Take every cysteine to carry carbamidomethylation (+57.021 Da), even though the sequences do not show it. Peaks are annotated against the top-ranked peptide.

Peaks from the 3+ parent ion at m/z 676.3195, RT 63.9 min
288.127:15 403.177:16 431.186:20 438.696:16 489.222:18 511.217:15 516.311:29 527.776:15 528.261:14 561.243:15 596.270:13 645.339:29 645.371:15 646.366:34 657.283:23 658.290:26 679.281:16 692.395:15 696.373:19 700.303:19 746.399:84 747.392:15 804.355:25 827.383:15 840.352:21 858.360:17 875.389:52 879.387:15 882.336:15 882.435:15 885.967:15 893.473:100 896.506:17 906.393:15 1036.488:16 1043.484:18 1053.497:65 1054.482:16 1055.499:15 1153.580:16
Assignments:
mz,ion
516.311,y4
746.399,y6
893.473,y7
1053.497,y8
657.283,b7
804.355,b8
875.389,b9
1036.488,y8-NH3
511.217,b6-NH3
858.360,b9-NH3
Assignment: TNASPGEFAVCFTELQQK
Confidence: strong, 90%
Mods: only the fixed ones
Chemical formula: C88H135N23O30S
Intensity explained: 45%
Source protein: 2'-5'-oligoadenylate synthase 2 (OAS2, P29728)
Taxon: Homo sapiens

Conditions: The analysed material came from Homo sapiens. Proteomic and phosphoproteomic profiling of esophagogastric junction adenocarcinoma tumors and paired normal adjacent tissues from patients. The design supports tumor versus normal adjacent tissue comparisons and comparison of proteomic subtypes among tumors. The sample: material: esophagogastric junction tissue. For digestion, trypsin was used. Instrument = autoflex.